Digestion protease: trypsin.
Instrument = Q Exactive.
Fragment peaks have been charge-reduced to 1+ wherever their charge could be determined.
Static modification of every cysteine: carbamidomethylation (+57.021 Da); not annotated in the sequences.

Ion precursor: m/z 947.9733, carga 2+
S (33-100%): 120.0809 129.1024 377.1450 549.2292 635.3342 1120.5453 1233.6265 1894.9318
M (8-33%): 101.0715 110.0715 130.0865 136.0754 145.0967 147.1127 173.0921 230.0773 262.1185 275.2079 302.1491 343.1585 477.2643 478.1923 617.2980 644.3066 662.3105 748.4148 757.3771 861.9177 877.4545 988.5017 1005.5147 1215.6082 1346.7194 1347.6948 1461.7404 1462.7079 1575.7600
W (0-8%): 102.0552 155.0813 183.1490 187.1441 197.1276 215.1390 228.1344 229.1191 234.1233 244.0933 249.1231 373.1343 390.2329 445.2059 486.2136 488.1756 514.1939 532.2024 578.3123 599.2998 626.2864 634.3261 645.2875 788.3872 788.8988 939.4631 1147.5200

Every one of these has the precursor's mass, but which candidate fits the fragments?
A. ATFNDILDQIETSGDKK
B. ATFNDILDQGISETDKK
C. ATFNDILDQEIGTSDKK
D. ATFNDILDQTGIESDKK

C
For the b and y ions, the match counts are 16 for A, 15 for B, 20 for C and 16 for D.

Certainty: 0.99
Fragment ions: imm(Q) 101.0715; imm(E) 102.0552; imm(F) 120.0809; y1-H2O 129.1024; y1-NH3 130.0865; a2 145.0967; y1 147.1127; b2-H2O 155.0813; b2 173.0921; internal DI 229.1191; internal ND 230.0773; internal FN-CO 234.1233; internal DQ 244.0933; internal TF 249.1231; internal FN 262.1185; y2 275.2079; b3-H2O 302.1491; internal NDI 343.1585; internal DQE 373.1343; internal FND 377.1450; y3 390.2329; y4 477.2643; internal TFND 478.1923; internal LDQE 486.2136; b5-NH3 532.2024; b5 549.2292; y5 578.3123; y6 635.3342; b6-H2O 644.3066; b6-NH3 645.2875; b6 662.3105; y7 748.4148; b7-H2O 757.3771; y14^2+ 788.3872; y15^2+ 861.9177; y8 877.4545; p-NH3^2+ 939.4631; y9-NH3 988.5017; y9 1005.5147; y10 1120.5453; b10 1147.5200; y11-H2O 1215.6082; y11 1233.6265; y12 1346.7194; y13 1461.7404; y14 1575.7600; p 1894.9318